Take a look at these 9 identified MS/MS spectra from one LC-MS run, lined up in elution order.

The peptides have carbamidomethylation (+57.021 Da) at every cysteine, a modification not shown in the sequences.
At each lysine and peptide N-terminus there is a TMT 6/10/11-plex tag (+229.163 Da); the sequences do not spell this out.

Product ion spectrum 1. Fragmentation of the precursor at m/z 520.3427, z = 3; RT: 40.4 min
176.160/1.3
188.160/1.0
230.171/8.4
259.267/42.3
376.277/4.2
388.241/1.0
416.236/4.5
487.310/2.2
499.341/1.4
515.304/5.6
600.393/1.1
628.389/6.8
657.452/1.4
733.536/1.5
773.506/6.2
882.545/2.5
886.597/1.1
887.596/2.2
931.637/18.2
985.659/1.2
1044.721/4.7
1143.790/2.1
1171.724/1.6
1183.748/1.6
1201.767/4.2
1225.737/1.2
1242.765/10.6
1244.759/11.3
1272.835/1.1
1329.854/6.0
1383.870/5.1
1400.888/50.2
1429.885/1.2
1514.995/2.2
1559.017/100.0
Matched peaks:
230.171,tag ion
376.277,y1
388.241,a2
416.236,b2
487.310,a3
515.304,b3
600.393,a4
628.389,b4
733.536,y2
931.637,y4
1044.721,y5
1143.790,y6
1183.748,b7
1272.835,y7
1559.017,p
Proposed peptide: GEVLPTKK
Certainty: secure
Mods: only the fixed ones
Chemical formula: C63[13C]12H130N13[15N]3O18
Precursor mass error: +0.0 ppm
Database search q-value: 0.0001
Protein: Small ribosomal subunit protein uS3 (rpsC, P21465)
Species: Bacillus subtilis
Observed mass: 1558.006 Da

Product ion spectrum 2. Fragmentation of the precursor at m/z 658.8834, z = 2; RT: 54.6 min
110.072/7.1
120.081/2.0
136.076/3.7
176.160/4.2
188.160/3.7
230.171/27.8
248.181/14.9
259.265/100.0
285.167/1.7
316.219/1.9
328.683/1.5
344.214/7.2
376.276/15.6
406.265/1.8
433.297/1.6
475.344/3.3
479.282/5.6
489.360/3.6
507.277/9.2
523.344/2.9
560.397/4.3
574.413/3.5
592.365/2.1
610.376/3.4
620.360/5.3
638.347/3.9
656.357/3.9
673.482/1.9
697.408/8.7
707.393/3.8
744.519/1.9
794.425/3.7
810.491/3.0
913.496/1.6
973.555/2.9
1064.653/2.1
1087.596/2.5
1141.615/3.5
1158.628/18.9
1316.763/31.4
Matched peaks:
120.081,immonium F
136.076,immonium Y
230.171,tag ion
316.219,a1
344.214,b1
376.276,y1
479.282,a2
507.277,b2
523.344,y2
592.365,a3
610.376,y3
620.360,b3
697.408,y4
707.393,b4
794.425,b5
810.491,y5
973.555,y6
1316.763,p
Proposed peptide: NYISSFK
Certainty: secure
Mods: only the fixed ones
Chemical formula: C56[13C]8H99N11[15N]2O16
Precursor mass error: -1.5 ppm
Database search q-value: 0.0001
Protein: Uncharacterized membrane protein YobI (yobI, O34784)
Species: Bacillus subtilis
Observed mass: 1315.752 Da

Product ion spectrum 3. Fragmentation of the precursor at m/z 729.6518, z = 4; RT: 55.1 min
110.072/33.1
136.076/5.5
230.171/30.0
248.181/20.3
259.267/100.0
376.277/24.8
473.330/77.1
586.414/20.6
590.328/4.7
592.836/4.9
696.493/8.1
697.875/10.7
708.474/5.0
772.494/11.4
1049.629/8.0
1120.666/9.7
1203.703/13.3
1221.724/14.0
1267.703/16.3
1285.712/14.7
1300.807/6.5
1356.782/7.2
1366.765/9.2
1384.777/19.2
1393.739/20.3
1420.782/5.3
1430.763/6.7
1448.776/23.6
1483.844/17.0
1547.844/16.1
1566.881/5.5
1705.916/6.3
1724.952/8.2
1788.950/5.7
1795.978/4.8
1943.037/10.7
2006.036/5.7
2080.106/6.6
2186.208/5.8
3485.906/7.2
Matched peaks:
110.072,immonium H
136.076,immonium Y
230.171,tag ion
376.277,y1
473.330,y2
586.414,y3
592.836,b7²⁺
696.493,a2
772.494,y4
1049.629,b6-CH4SO
1120.666,b7-CH4SO
1267.703,y9
1285.712,b8
1384.777,b9-CH4SO
1420.782,a9
1430.763,b9-H2O
1448.776,b9
1483.844,b10-CH4SO
1547.844,b10
1705.916,b12
1788.950,b13-H2O
1943.037,b15-CH4SO
2080.106,b16-CH4SO
Proposed peptide: KHGM(+15.99)ANATYVTGTAEHWLPK
Certainty: secure
Mods: oxidation on M4
Chemical formula: C123[13C]12H210N31[15N]3O35S
Precursor mass error: +1.7 ppm
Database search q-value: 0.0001
Protein: Uncharacterized RNA methyltransferase YfjO (yfjO, O31545)
Species: Bacillus subtilis
Observed mass: 2914.578 Da

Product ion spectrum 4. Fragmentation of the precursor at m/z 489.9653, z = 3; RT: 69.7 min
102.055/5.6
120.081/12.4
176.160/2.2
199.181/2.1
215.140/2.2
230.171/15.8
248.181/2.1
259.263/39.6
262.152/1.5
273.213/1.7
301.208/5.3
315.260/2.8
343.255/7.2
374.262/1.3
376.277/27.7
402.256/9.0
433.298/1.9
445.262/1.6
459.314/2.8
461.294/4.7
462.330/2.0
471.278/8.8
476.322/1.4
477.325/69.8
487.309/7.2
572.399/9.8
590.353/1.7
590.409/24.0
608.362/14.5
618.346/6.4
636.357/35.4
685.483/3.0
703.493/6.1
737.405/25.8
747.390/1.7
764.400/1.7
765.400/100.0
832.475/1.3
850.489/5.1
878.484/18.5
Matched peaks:
102.055,immonium E
120.081,immonium F
215.140,internal LT
230.171,tag ion
273.213,a1
301.208,b1
374.262,a2
376.277,y1
402.256,b2
459.314,y2-H2O
461.294,a3
471.278,b3-H2O
477.325,y2
572.399,y3-H2O
590.409,y3
608.362,a4
618.346,b4-H2O
636.357,b4
685.483,y4-H2O
703.493,y4
737.405,a5
747.390,b5-H2O
765.400,b5
850.489,a6
878.484,b6
Proposed peptide: ATSFELLTK
Certainty: secure
Mods: only the fixed ones
Chemical formula: C62[13C]8H116N12[15N]2O19
Precursor mass error: -0.6 ppm
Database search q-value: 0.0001
Protein: Lysine--tRNA ligase (lysS, P37477)
Species: Bacillus subtilis
Observed mass: 1466.874 Da

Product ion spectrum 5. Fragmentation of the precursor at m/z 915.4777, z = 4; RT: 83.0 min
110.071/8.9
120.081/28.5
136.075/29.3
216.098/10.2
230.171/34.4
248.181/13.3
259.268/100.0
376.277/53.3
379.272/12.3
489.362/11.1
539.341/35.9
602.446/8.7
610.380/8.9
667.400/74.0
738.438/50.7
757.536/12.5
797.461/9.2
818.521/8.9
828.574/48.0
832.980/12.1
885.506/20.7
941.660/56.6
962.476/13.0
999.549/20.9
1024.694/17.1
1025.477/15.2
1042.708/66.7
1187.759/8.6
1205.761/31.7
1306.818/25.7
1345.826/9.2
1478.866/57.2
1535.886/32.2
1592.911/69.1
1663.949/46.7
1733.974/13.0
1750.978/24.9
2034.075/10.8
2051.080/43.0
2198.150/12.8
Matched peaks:
120.081,immonium F
136.075,immonium Y
216.098,internal SQ
230.171,tag ion
376.277,y1
379.272,b3²⁺
539.341,y2
610.380,y3
667.400,y4
738.438,y5
757.536,b3
828.574,b4
885.506,y6
941.660,b5
999.549,y7
1024.694,b6-H2O
1042.708,b6
1187.759,b7-H2O
1205.761,b7
1306.818,b8
1345.826,b9-H2O
1478.866,b10
1535.886,b11
1592.911,b12
1663.949,b13
1750.978,b14
2034.075,b17-NH3
2051.080,b17
2198.150,b18
Proposed peptide: KAVAITYTGDGGASQGDFYEGINFAGAYK
Certainty: secure
Mods: only the fixed ones
Chemical formula: C158[13C]12H255N36[15N]3O50
Precursor mass error: -2.9 ppm
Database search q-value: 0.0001
Protein: Pyruvate dehydrogenase E1 component subunit alpha (pdhA, P21881)
Species: Bacillus subtilis
Observed mass: 3657.882 Da

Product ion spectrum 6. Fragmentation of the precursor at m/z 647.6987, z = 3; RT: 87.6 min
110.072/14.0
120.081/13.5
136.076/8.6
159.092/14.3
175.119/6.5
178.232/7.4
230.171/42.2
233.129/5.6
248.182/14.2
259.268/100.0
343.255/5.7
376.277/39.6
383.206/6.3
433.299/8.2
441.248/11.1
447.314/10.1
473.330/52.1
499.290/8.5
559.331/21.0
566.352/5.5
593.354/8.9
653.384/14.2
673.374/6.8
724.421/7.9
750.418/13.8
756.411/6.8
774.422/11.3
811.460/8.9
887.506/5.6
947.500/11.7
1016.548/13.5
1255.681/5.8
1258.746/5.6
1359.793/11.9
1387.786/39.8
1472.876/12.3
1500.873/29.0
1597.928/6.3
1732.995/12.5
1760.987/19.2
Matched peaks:
110.072,immonium H
120.081,immonium F
175.119,y1
230.171,tag ion
343.255,b1
593.354,y5
673.374,b4
756.411,b5-H2O
774.422,b5
811.460,y7
887.506,b6
1016.548,b7
Proposed peptide: ISNETLEIFAPLAHR picked at isotope +1
Certainty: probable
Mods: only the fixed ones
Chemical formula: C85[13C]4H143N22[15N]O25
Observed mass: 1940.074 Da (M+1 peak)

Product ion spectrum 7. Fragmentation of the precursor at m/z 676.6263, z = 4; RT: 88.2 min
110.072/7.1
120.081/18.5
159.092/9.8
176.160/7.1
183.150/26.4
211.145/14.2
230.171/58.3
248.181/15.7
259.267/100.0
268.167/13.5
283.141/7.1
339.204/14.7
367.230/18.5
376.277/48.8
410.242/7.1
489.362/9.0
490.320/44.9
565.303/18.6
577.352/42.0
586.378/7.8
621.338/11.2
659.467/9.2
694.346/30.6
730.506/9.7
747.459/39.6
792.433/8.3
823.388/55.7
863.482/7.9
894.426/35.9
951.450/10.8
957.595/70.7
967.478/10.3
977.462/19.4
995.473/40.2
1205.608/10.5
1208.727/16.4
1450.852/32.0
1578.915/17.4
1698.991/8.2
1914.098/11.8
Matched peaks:
120.081,immonium F
183.150,internal PI-CO
211.145,internal PI
230.171,tag ion
268.167,internal PLG
339.204,internal PIQ
376.277,y1
410.242,internal PIQA
490.320,y2
565.303,b3
577.352,y3
694.346,b4
747.459,y5
823.388,b5
894.426,b6
957.595,y7
967.478,a7
977.462,b7-H2O
995.473,b7
1205.608,b9
Proposed peptide: MGFEEATPIQAQTIPLGLSNK
Certainty: secure
Mods: only the fixed ones
Chemical formula: C115[13C]8H201N27[15N]2O36S
Precursor mass error: +1.6 ppm
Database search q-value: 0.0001
Protein: DEAD-box ATP-dependent RNA helicase CshA (cshA, P96614)
Species: Bacillus subtilis
Observed mass: 2702.476 Da

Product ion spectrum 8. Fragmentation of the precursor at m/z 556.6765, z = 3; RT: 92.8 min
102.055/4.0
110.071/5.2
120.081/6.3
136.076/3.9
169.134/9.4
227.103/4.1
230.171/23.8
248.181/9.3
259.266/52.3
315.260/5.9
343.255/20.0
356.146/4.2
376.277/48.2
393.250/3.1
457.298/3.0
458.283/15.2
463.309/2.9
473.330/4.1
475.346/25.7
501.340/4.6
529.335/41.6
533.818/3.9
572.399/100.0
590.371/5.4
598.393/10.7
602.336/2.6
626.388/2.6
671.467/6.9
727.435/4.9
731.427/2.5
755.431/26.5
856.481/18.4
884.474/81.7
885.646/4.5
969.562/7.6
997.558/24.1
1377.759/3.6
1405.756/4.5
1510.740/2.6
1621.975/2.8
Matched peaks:
102.055,immonium E
227.103,internal PE
230.171,tag ion
315.260,a1
343.255,b1
356.146,internal PEE
376.277,y1
457.298,y6²⁺
475.346,y2
501.340,a2
529.335,b2
572.399,y3
598.393,a3
626.388,b3
671.467,y4
727.435,a4
755.431,b4
856.481,a5
884.474,b5
969.562,a6
997.558,b6
Proposed peptide: LWPEELVPVK
Certainty: secure
Mods: only the fixed ones
Chemical formula: C75[13C]8H132N14[15N]2O19
Precursor mass error: +0.8 ppm
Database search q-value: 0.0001
Protein: Catalase-2 (katE, P42234)
Species: Bacillus subtilis
Observed mass: 1667.008 Da

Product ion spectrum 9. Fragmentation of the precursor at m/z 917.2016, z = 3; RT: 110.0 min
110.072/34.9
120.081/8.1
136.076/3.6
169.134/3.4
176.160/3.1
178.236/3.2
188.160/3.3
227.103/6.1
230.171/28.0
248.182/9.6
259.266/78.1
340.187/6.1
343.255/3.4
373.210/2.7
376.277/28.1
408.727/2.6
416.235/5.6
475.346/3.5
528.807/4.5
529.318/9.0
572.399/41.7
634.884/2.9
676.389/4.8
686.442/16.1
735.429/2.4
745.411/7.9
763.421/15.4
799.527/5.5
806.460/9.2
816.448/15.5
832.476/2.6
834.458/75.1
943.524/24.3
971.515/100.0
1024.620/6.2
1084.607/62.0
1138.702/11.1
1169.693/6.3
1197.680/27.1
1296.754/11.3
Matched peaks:
110.072,immonium H
120.081,immonium F
227.103,internal PE
230.171,tag ion
340.187,internal PEL
376.277,y1
416.235,b2
475.346,y2
529.318,b3
572.399,y3
676.389,b4
686.442,y4
735.429,a5
745.411,b5-H2O
763.421,b5
799.527,y5
806.460,b13²⁺
816.448,b6-H2O
834.458,b6
943.524,a7
971.515,b7
1024.620,y7-NH3
1084.607,b8
1138.702,y8
1169.693,a9
1197.680,b9
1296.754,b10
Proposed peptide: ADIFSAHLLVLSDPELLNPVK
Certainty: secure
Mods: only the fixed ones
Chemical formula: C122[13C]8H211N27[15N]2O35
Precursor mass error: -0.1 ppm
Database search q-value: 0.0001
Protein: Phosphoenolpyruvate-protein phosphotransferase (ptsI, P08838)
Species: Bacillus subtilis
Observed mass: 2748.583 Da

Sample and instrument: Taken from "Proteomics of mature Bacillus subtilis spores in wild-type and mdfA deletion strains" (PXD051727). Species sampled: Bacillus subtilis PY79. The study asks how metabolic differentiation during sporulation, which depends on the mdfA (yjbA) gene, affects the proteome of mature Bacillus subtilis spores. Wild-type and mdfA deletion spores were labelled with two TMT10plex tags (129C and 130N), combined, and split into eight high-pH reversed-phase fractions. Conditions of this sample: strain: PY79; material: mature spores; extract: high pH reversed-phase peptide fraction; fraction: 6. The sample was digested using trypsin. Mass spectrometer used: Orbitrap Fusion.